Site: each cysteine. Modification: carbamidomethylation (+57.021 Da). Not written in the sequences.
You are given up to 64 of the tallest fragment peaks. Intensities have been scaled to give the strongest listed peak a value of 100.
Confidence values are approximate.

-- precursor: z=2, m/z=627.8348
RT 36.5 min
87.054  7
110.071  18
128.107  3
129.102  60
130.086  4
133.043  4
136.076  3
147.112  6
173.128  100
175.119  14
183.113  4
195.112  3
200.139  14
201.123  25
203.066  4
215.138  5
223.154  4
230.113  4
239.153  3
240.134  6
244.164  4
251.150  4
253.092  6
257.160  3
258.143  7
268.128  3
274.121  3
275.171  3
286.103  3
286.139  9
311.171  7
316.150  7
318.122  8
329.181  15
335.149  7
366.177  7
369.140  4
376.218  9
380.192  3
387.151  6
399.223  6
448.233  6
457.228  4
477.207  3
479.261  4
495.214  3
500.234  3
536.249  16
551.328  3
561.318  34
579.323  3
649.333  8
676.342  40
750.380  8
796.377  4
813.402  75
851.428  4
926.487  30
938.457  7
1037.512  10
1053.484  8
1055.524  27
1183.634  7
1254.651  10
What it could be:
  AKELHDLICR, confident
Modified residues: only the fixed ones
Chemical formula: C53H91N17O16S
Calculated mass: 1253.6550 Da
Mass error: +0.0 ppm
Intensity explained: 51%
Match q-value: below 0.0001
Order not shown by the fragments: none
Ions assigned: 175.119 y1 | 335.149 y2 | 448.233 y3 | 561.318 y4 | 676.342 y5 | 813.402 y6 | 926.487 y7 | 1055.524 y8 | 1183.634 y9 | 200.139 b2 | 329.181 b3 | 579.323 b5 | 318.122 y2-NH3 | 796.377 y6-NH3 | 1037.512 y8-H2O | 183.113 b2-NH3 | 311.171 b3-H2O | 551.328 a5 | 223.154 LH-CO internal | 240.134 KE-H2O internal | 251.150 LH internal | 253.092 HD internal | 258.143 KE internal | 274.121 IC internal | 366.177 LHD internal | 380.192 ELH internal | 479.261 LHDL internal | 110.071 imm(H) | 133.043 imm(C(cam))
Probably co-isolated: SLDSTTLCTQK (2+, m/z 627.31): 147.112 y1 | 201.123 b2 | 275.171 y2 | 316.150 b3 | 376.218 y3 | 536.249 y4 | 649.333 y5 | 750.380 y6 | 851.428 y7 | 938.457 y8 | 1053.484 y9

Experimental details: The sample is from Schistosoma mansoni. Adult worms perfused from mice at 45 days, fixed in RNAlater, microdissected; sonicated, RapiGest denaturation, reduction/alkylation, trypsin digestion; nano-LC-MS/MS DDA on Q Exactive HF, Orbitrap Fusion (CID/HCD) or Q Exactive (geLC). Sample details: material: male head; time: adult, 45 days after mouse infection; sex: male. The digestion used trypsin.